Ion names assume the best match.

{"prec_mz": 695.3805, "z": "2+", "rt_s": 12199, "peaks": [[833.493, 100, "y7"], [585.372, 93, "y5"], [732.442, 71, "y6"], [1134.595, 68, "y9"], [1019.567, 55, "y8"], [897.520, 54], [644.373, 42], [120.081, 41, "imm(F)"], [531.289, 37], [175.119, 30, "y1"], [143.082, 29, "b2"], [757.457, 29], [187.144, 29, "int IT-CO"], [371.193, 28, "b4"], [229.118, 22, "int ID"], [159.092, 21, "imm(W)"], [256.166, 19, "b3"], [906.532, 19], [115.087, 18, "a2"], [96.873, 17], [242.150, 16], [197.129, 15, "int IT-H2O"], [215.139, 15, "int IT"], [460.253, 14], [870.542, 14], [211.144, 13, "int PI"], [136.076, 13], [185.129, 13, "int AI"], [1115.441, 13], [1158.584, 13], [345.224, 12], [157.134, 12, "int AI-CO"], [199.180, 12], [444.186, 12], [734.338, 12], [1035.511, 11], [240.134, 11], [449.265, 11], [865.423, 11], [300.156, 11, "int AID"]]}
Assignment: AAIDWTFPITVR
Assignment confidence: almost certain
Modified residues: none
Chemical formula: C66H100N16O17
Theoretical neutral mass: 1388.7452 Da
Another precursor seems to contribute: LNTEGDDSPADVLILADVAR [z=3] - y3 345.224, y4 460.253, y5 531.289, y6 644.373, y7 757.457, y8 870.542

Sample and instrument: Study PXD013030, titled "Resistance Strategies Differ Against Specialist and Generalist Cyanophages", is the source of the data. Sample conditions: organism: Synechococcus; treatment: cyanophage infection. Digest: trypsin. MS/MS on Q Exactive, fragmentation by HCD.